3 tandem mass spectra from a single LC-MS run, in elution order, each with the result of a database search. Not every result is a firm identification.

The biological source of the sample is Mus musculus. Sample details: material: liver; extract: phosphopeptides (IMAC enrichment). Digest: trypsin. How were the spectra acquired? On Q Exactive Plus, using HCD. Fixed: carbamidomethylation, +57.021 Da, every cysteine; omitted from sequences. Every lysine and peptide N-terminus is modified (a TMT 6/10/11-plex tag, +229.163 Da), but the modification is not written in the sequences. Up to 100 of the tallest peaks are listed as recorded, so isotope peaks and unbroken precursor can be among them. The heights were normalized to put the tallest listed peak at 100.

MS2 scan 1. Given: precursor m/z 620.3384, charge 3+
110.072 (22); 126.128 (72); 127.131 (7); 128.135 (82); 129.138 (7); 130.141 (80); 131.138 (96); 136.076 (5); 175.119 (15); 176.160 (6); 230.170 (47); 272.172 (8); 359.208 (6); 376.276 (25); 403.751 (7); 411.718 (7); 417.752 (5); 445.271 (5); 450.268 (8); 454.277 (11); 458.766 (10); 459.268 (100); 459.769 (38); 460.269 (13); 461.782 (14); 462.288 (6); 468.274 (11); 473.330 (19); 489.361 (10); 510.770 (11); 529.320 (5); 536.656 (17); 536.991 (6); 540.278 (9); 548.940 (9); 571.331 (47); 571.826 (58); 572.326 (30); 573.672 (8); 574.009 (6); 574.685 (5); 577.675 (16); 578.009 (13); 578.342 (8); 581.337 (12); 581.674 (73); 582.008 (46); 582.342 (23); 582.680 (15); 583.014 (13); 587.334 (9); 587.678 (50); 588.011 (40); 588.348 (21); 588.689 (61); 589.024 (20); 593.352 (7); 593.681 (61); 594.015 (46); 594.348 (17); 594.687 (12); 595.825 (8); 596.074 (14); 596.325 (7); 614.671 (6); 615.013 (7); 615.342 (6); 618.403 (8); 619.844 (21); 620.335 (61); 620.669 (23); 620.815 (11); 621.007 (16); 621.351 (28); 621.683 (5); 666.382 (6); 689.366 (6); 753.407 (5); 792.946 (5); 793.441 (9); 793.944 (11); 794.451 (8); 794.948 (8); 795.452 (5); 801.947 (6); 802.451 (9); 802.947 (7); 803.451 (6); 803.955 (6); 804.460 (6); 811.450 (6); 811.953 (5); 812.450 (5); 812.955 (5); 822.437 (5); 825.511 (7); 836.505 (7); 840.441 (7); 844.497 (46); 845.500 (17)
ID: KCST(+79.97)PEEIK (confidence 0.85) or KCS(+79.97)TPEEIK (confidence 0.10)
Same sequence; the site is what is uncertain.
Modified residues: phosphorylation on T4; Precursor error: +2.9 ppm; Measured neutral mass: 1857.993 Da
What each peak is, assuming the first: 376.276: y1, 489.361: y2, 618.403: y3, 844.497: y5, 417.752: b3 2+, 459.268: b4-H3PO4 2+, 587.678: prec-H3PO4 3+, 620.335: prec 3+, 230.170: tag ion, 126.128: reporter ion, 127.131: reporter ion, 128.135: reporter ion, 129.138: reporter ion, 130.141: reporter ion, 131.138: reporter ion, 459.769: b4-H3PO4 2+ iso1, 460.269: b4-H3PO4 2+ iso2, 588.011: prec-H3PO4 3+ iso1, 588.348: prec-H3PO4 3+ iso2, 620.669: prec 3+ iso1, 621.007: prec 3+ iso2, 845.500: y5 iso1

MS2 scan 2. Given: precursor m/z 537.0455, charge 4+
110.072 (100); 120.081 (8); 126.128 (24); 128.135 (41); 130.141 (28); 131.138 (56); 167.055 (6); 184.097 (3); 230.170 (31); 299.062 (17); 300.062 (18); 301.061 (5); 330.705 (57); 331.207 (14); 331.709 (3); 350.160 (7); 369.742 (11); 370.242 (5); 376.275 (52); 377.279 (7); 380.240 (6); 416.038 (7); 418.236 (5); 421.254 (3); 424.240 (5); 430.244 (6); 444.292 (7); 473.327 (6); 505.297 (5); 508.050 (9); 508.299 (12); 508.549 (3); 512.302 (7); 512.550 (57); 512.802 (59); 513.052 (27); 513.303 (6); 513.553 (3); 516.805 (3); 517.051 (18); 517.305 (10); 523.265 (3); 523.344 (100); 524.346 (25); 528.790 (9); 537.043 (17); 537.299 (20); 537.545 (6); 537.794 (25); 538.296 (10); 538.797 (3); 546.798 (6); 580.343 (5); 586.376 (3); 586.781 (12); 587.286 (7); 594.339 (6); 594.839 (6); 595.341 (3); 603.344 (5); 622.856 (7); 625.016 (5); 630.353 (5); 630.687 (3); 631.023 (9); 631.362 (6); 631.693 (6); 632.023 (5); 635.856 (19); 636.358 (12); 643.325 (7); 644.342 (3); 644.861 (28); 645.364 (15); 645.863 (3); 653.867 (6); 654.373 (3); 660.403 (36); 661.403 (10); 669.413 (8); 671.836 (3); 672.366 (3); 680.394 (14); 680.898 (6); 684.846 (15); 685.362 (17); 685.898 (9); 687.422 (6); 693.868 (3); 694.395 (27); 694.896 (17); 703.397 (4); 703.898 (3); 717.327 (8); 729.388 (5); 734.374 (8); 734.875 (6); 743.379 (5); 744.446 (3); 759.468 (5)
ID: SS(+79.97)SEDKITVHFK (confidence 0.55) or SSS(+79.97)EDKITVHFK (confidence 0.35) or S(+79.97)SSEDKITVHFK (confidence 0.10)
Same sequence; the site is what is uncertain.
Measured neutral mass: 2144.153 Da
What each peak is, assuming the first: 376.275: y1, 523.344: y2, 660.403: y3, 330.705: y3 2+, 759.468: y4, 380.240: y4 2+, 444.292: y7 3+, 586.781: b6 2+, 643.325: b7 2+, 743.379: b9 2+, 717.327: b5-H3PO4, 594.339: b7-H3PO4 2+, 644.861: b8-H3PO4 2+, 684.846: b8-H2O 2+, 694.395: b9-H3PO4 2+, 734.374: b9-H2O 2+, 512.550: prec-H3PO4 4+, 537.043: prec 4+, 586.376: int DKI, 687.422: int DKIT, 110.072: imm(H), 120.081: imm(F), 230.170: tag ion, 126.128: reporter ion, 128.135: reporter ion, 130.141: reporter ion, 131.138: reporter ion, 331.207: y3 2+ iso1, 331.709: y3 2+ iso2, 377.279: y1 iso1, 512.802: prec-H3PO4 4+ iso1, 513.052: prec-H3PO4 4+ iso2, 513.303: prec-H3PO4 4+ iso3, 524.346: y2 iso1, 537.299: prec 4+ iso1, 537.545: prec 4+ iso2, 587.286: b6 2+ iso1, 594.839: b7-H3PO4 2+ iso1, 595.341: b7-H3PO4 2+ iso2, 645.364: b8-H3PO4 2+ iso1, 645.863: b8-H3PO4 2+ iso2, 661.403: y3 iso1, 694.896: b9-H3PO4 2+ iso1, 734.875: b9-H2O 2+ iso1

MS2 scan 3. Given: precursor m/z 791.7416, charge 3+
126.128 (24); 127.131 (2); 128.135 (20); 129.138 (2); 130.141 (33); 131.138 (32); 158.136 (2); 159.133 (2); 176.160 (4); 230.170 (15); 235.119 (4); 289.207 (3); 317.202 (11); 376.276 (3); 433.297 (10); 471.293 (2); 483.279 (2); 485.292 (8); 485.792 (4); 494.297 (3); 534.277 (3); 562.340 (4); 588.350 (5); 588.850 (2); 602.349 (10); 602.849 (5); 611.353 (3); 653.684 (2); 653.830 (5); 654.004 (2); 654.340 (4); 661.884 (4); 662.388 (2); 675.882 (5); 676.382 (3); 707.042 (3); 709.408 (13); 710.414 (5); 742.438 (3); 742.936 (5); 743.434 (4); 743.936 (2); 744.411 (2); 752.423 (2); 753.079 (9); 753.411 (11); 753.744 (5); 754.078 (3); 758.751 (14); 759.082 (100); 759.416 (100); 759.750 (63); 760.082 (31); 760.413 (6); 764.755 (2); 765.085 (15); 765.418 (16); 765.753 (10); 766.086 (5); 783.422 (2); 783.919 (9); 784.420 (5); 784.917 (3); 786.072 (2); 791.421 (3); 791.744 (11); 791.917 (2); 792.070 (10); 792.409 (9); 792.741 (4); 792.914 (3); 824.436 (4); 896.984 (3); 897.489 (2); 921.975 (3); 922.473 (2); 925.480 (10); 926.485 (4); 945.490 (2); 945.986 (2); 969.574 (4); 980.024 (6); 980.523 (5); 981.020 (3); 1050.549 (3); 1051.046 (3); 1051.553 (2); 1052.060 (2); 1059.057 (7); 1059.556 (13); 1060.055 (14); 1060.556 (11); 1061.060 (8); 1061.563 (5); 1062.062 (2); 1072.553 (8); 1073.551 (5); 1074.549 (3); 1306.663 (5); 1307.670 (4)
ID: SPS(+79.97)KEPHFTDFEGK (confidence 0.99)
Modified residues: phosphorylation on S3; Precursor error: +0.3 ppm; Measured neutral mass: 2372.203 Da
What each peak is: 376.276: y1, 433.297: y2, 562.340: y3, 709.408: y4, 824.436: y5, 925.480: y6, 1072.553: y7, 1306.663: y9, 653.830: y9 2+, 896.984: y11 2+, 317.202: b1, 534.277: b5 2+, 980.024: y13-H3PO4 2+, 483.279: b3-H3PO4, 969.574: b5-H3PO4, 485.292: b5-H3PO4 2+, 602.349: b7-H3PO4 2+, 675.882: b8-H3PO4 2+, 783.919: b10-H3PO4 2+, 921.975: b12-H3PO4 2+, 289.207: a1, 759.082: prec-H3PO4 3+, 791.744: prec 3+, 235.119: int PH, 230.170: tag ion, 126.128: reporter ion, 127.131: reporter ion, 128.135: reporter ion, 129.138: reporter ion, 130.141: reporter ion, 131.138: reporter ion, 485.792: b5-H3PO4 2+ iso1, 602.849: b7-H3PO4 2+ iso1, 676.382: b8-H3PO4 2+ iso1, 710.414: y4 iso1, 759.416: prec-H3PO4 3+ iso1, 759.750: prec-H3PO4 3+ iso2, 760.082: prec-H3PO4 3+ iso3, 784.420: b10-H3PO4 2+ iso1, 784.917: b10-H3PO4 2+ iso2, 897.489: y11 2+ iso1, 922.473: b12-H3PO4 2+ iso1, 926.485: y6 iso1, 980.523: y13-H3PO4 2+ iso1, 981.020: y13-H3PO4 2+ iso2, 1073.551: y7 iso1, 1074.549: y7 iso2, 1307.670: y9 iso1